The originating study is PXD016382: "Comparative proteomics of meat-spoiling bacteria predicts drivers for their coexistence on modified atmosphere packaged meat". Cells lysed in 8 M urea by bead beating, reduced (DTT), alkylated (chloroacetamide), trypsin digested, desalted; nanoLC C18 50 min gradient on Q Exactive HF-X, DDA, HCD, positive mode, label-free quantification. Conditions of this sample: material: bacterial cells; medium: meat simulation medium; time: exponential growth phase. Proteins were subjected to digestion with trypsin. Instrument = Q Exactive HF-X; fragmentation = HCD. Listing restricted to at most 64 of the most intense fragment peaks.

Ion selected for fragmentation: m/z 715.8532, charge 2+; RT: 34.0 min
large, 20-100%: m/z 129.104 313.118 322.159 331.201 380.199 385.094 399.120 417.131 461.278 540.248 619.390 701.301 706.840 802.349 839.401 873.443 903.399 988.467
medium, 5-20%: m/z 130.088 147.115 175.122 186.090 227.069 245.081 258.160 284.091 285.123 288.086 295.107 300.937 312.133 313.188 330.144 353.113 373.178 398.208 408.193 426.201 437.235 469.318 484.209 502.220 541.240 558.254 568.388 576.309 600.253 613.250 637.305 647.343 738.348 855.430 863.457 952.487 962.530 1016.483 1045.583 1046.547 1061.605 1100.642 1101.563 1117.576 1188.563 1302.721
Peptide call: QGGSIDPEAN(deam)SNLK
Probability correct: 98%
Calculated monoisotopic mass: 1429.6685 Da
Mass error: +16.3 ppm
Explained intensity: 38%
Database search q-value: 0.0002
What each peak is: 147.115: y1, 461.278: y4, 576.309: y5, 647.343: y6, 873.443: y8, 988.467: y9, 1101.563: y10, 1188.563: y11, 186.090: b2, 330.144: b4, 558.254: b6, 129.104: y1-H2O, 130.088: y1-NH3, 855.430: y8-H2O, 312.133: b4-H2O, 313.118: b4-NH3, 426.201: b5-NH3, 540.248: b6-H2O, 541.240: b6-NH3, 637.305: b7-H2O, 706.840: p-H2O²⁺, 373.178: int GSID